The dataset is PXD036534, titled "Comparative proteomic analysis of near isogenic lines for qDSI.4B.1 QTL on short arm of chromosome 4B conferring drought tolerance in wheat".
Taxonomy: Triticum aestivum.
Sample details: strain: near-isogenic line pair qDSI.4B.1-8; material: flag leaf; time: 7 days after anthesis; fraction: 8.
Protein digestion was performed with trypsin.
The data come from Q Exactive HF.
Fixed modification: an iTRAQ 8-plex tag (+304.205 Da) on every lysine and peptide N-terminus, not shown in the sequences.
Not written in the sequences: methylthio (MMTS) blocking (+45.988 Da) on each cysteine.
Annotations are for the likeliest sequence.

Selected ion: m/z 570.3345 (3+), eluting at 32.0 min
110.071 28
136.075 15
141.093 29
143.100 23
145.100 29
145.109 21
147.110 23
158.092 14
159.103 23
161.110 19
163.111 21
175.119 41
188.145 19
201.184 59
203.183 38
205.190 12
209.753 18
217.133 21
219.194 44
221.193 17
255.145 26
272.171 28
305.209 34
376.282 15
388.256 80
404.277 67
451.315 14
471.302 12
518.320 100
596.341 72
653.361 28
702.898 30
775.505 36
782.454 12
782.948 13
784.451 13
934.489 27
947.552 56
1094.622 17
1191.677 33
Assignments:
y1+: 175.119
y2+: 272.171
y4+: 775.505
y4++: 388.256
y6+: 947.552
y7+: 1094.622
y8+: 1191.677
y8++: 596.341
y9++: 653.361
b1+: 404.277
b2+: 518.320
b6+: 934.489
y1-NH3+: 158.092
y2-NH3+: 255.145
a1+: 376.282
whole tag: 305.209
Candidate: VNPFGDAKPR
Confidence in the match: 99%
PTMs: only the fixed ones
Error: -3.8 ppm
Bond coverage: 7 of 9
Precursor neutral mass: 1707.982 Da